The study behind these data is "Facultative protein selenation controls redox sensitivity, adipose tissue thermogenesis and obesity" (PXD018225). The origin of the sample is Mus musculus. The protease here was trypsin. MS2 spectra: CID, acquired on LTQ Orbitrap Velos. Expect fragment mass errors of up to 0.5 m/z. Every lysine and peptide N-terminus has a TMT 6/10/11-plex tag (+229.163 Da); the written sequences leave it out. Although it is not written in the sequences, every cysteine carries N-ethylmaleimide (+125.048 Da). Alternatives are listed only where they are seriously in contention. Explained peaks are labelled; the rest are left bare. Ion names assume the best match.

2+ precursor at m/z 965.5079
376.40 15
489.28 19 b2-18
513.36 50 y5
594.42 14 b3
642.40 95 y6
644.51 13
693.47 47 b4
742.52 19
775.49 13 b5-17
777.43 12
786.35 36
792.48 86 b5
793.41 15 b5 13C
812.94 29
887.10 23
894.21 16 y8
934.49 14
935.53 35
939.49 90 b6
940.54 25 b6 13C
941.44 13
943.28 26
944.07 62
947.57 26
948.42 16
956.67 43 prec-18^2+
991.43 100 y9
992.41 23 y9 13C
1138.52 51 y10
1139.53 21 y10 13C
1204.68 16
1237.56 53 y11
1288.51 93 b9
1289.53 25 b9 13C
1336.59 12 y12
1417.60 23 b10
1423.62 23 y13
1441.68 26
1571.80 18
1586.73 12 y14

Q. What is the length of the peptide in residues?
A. 15 residues long.

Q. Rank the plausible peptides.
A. {"NYSVVFPHDEPLAGR": "99%"}

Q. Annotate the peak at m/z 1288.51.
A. At m/z 1288.51: b9, corresponding to the first 9 residues (NYSVVFPHD), charge 1+.

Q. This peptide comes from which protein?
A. Sarcosine dehydrogenase, mitochondrial (Sardh, Q99LB7), residues 468 to 482.

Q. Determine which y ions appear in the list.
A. y5, y6, y8, y9, y10, y11, y12, y13 and y14.

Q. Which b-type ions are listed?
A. b3, b4, b5, b6, b9 and b10.